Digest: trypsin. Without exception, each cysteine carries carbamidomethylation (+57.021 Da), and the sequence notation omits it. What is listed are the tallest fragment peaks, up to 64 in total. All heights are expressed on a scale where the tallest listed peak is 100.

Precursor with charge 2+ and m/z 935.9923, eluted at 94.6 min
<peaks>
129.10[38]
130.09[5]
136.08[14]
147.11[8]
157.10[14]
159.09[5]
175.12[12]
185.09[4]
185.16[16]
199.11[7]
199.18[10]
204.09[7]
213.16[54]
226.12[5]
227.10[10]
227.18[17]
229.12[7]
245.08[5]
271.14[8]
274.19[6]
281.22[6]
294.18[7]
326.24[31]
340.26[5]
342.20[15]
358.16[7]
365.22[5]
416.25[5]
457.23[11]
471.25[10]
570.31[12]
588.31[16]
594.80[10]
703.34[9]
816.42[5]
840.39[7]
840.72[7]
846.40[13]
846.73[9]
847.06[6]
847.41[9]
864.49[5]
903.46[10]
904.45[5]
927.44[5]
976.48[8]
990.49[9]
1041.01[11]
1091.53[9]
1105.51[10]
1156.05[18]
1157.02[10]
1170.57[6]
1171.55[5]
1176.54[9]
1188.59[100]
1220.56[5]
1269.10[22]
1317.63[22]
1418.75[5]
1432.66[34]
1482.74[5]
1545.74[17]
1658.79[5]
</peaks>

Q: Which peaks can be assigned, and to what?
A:
- y1 +R, 175.12
- y2 +V, 274.19
- y5 +ANE, 588.31
- y6 +D, 703.34
- y7 +L, 816.42
- y8 +S, 903.46
- y9 +S, 990.49
- y10 +T, 1091.53
- y11 +P, 1188.59
- y11(2+), 594.80
- y12 +E, 1317.63
- y13 +D, 1432.66
- y14 +L, 1545.74
- b2 +VL, 213.16
- b3 +I, 326.24
- y11-H2O, 1170.57
- y11-NH3, 1171.55
- a2, 185.16
- internal PT, 199.11
- internal LI-CO, 199.18
- internal EP, 227.10
- internal LI, 227.18
- internal LD, 229.12
- internal DE, 245.08
- internal LIL, 340.26
- internal ILD, 342.20
- internal LDE, 358.16
- internal ILDE, 471.25

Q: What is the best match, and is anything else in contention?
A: VLILDEPTSSLDANEVR
Match probability: 0.99

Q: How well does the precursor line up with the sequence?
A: theoretical_mz=935.9915; error=+0.9 ppm.

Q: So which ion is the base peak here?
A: Peak at m/z 1188.59, assigned y11: the last 11 residues (PTSSLDANEVR), charge 1+.

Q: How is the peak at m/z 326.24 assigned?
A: The annotation at m/z 326.24 is b3, which stands for the first 3 residues (VLI), charge 1+.